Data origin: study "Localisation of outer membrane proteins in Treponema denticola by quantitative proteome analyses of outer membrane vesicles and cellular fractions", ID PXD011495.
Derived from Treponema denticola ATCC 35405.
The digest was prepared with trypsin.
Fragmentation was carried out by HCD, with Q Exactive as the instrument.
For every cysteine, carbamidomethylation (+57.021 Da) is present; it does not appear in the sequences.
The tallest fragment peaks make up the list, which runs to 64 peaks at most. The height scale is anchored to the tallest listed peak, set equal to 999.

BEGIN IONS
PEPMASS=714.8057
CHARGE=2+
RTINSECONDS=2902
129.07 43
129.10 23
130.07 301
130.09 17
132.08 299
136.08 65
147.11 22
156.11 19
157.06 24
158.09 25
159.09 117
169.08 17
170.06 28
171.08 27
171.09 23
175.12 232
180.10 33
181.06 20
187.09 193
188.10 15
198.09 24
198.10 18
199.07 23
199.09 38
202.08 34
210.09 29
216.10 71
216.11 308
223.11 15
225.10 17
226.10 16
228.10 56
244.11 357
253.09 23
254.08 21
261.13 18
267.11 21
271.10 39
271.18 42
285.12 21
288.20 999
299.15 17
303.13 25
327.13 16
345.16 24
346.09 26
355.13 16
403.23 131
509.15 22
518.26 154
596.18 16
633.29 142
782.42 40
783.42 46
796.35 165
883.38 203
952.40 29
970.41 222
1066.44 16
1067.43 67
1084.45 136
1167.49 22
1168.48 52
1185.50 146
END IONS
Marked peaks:
* 175.12 = y(1)+ +R
* 288.20 = y(2)+ +I
* 403.23 = y(3)+ +D
* 518.26 = y(4)+ +D
* 633.29 = y(5)+ +D
* 796.35 = y(6)+ +Y
* 883.38 = y(7)+ +S
* 970.41 = y(8)+ +S
* 1084.45 = y(9)+ +N
* 1185.50 = y(10)+ +T
* 244.11 = b(2)+ +GW
* 345.16 = b(3)+ +T
* 158.09 = y(1)-NH3+
* 271.18 = y(2)-NH3+
* 952.40 = y(8)-H2O+
* 1066.44 = y(9)-H2O+
* 1067.43 = y(9)-NH3+
* 1167.49 = y(10)-H2O+
* 1168.48 = y(10)-NH3+
* 226.10 = b(2)-H2O+
* 216.11 = a(2)+
* 188.10 = internal TN-CO
* 198.09 = internal TN-H2O
* 202.08 = internal NS
* 216.10 = internal TN
* 285.12 = internal TNS-H2O
* 303.13 = internal TNS
* 346.09 = internal DDD
* 509.15 = internal YDDD
* 136.08 = Y immonium
* 159.09 = W immonium
Likeliest peptide: GWTNSSYDDDIR, 0.99
Elemental formula: C60H85N17O24 | Calculated monoisotopic mass: 1427.5953 Da | Mass error: +1.1 ppm | Intensity explained: 72% | Cleavages seen: 10 of 11 | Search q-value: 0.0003 | Protein: Peptide ABC transporter, peptide-binding protein OppA (oppA, Q73NT1) | Residues: 48-59 | Organism: Treponema denticola